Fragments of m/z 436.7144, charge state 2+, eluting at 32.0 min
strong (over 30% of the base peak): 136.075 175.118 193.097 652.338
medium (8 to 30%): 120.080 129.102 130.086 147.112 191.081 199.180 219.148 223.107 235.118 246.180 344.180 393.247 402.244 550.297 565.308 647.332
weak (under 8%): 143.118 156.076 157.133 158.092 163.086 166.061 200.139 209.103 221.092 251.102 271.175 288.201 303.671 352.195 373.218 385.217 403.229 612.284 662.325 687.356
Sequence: GYSYNIR, 99%
Calculated monoisotopic mass: 871.4188 Da; Matched intensity: 55%; Backbone bonds with an ion: 5 of 6; From protein: DNA primase large subunit (Prim2, P33610); Position in protein: 344-350; Measured neutral mass: 871.414 Da
Interpreted peaks: {"136.075": "immonium Y", "158.092": "y1-NH3", "175.118": "y1", "193.097": "a2", "221.092": "b2", "223.107": "YS-CO internal", "251.102": "YS internal", "271.175": "y2-NH3", "288.201": "y2", "385.217": "y3-NH3", "402.244": "y3", "565.308": "y4", "652.338": "y5"}

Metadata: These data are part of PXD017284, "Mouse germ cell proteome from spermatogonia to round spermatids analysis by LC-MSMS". The sample under study is from Mus musculus. Digestion enzyme: trypsin. Mass spectrometer Q Exactive HF, fragmentation HCD.